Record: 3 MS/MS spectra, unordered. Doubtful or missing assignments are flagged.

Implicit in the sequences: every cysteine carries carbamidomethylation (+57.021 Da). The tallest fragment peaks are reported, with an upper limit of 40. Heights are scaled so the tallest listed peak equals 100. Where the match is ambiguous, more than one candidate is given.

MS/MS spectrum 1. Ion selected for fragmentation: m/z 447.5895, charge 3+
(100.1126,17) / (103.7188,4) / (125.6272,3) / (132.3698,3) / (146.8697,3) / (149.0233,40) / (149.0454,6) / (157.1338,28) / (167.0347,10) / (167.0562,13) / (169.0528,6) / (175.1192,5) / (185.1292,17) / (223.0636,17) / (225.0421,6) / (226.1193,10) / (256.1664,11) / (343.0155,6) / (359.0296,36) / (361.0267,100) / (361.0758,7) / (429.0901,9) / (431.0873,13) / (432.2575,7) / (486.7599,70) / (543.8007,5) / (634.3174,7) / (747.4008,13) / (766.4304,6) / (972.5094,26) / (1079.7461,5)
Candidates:
1) IAAIPQLSDKER, very high, 99%
Theoretical neutral mass: 1339.7460 Da
Precursor error: +0.5 ppm
Explained intensity: 36%
Cleavages seen: 7 of 11
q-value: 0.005
Protein's organism: Craspedostauros australis
Order not fixed by the main ion series: I1-A2, P5-Q6, S8-D9, K10-E11
Labelled peaks:
(100.1126,17) [?] / (103.7188,4) [?] / (125.6272,3) [?] / (132.3698,3) [?] / (146.8697,3) [?] / (149.0233,40) [?] / (149.0454,6) [?] / (157.1338,28) [a2+] / (167.0347,10) [?] / (167.0562,13) [?] / (169.0528,6) [?] / (175.1192,5) [y1+] / (185.1292,17) [b2+] / (223.0636,17) [?] / (225.0421,6) [?] / (226.1193,10) [?] / (256.1664,11) [b3+] / (343.0155,6) [?] / (359.0296,36) [?] / (361.0267,100) [?] / (361.0758,7) [?] / (429.0901,9) [?] / (431.0873,13) [?] / (432.2575,7) [y3+] / (486.7599,70) [y8++] / (543.8007,5) [?] / (634.3174,7) [y5+] / (747.4008,13) [y6+] / (766.4304,6) [?] / (972.5094,26) [y8+] / (1079.7461,5) [?]

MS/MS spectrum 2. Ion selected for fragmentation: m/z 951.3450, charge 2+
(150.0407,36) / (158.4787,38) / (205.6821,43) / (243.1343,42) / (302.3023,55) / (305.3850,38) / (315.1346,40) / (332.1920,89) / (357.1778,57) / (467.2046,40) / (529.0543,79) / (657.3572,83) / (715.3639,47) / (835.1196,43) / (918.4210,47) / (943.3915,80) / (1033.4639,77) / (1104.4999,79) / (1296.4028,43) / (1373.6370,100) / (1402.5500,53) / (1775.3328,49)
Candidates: unidentified

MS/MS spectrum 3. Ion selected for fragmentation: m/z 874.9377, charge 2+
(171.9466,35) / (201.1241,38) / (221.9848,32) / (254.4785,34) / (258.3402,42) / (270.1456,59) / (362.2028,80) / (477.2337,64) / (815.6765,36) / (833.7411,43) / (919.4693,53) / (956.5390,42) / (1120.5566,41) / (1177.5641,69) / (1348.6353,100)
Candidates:
1) LSSLGNGGGSTDLLDGSAK, high, 90%
Theoretical neutral mass: 1747.8588 Da
Precursor error: +1.2 ppm
Explained intensity: 66%
Cleavages seen: 7 of 18
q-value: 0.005
Protein's organism: Craspedostauros australis
Order not fixed by the main ion series: L1-S2, S3-L4, G5-N6, G8-S10, T11-L14, G16-K19
Labelled peaks:
(171.9466,35) [?] / (201.1241,38) [b2+] / (221.9848,32) [?] / (254.4785,34) [?] / (258.3402,42) [?] / (270.1456,59) [b3-H2O+] / (362.2028,80) [y4+] / (477.2337,64) [y5+] / (815.6765,36) [?] / (833.7411,43) [?] / (919.4693,53) [y9+] / (956.5390,42) [?] / (1120.5566,41) [y12+] / (1177.5641,69) [y13+] / (1348.6353,100) [y15+]

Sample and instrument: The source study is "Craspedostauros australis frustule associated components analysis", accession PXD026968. organism=Craspedostauros australis. Proteomic characterization of frustule associated components (FACs) from the fouling diatom Craspedostauros australis, to identify the polypeptide (caFAP1) that forms the cell wall coating. Anion-exchange purified FACs were analysed as gel bands, and the whole urea/DTT cell wall extract was analysed in gel pieces. Urea/DTT frustule extract or anion-exchange purified FACs run on 6% SDS-PAGE, bands or gel pieces excised, in-gel trypsin digest; nanoLC C18 (30 or 90 min gradient) on Q Exactive HF, DDA. Sample details: material: frustule (cell wall) extract. The protease used was trypsin. Run on Q Exactive HF.